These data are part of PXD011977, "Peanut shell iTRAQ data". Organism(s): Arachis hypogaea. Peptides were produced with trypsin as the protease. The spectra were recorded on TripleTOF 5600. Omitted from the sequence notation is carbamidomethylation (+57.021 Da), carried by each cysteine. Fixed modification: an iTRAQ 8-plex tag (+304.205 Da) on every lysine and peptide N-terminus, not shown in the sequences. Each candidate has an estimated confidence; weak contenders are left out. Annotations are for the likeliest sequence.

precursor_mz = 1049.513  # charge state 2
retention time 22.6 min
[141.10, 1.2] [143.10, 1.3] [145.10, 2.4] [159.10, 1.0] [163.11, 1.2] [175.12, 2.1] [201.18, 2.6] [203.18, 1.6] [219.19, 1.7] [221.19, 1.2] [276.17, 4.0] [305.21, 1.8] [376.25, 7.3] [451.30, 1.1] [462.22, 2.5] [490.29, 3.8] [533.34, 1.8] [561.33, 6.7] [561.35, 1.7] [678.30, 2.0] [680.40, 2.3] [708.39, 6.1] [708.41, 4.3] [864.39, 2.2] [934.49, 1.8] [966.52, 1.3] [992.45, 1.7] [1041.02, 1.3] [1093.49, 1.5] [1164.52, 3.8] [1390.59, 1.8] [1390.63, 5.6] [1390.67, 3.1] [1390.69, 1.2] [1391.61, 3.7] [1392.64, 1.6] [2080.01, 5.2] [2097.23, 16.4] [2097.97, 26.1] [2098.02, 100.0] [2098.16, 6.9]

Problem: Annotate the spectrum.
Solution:
| m/z | ion |
|---|---|
| 175.12 | y1 +R |
| 276.17 | y2 +T |
| 678.30 | y6 |
| 864.39 | y7 +W |
| 992.45 | y8 +Q |
| 1093.49 | y9 +T |
| 1164.52 | y10 +A |
| 1390.63 | y12 +PE |
| 376.25 | b1 +A |
| 490.29 | b2 +N |
| 561.33 | b3 +A |
| 708.39 | b4 +F |
| 934.49 | b6 +PE |
| 533.34 | a3 |
| 680.40 | a4 |

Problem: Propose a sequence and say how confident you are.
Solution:
1. ANAFPEATQWSEGETR (confidence 99%)

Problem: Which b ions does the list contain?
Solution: b1, b2, b3, b4 and b6.

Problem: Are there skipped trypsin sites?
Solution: It has none.

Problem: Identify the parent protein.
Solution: Anthranilate phosphoribosyltransferase (Ahy_B03g062816, A0A444ZVD6), residues 150 to 165; number of other genes with the same peptide: 1.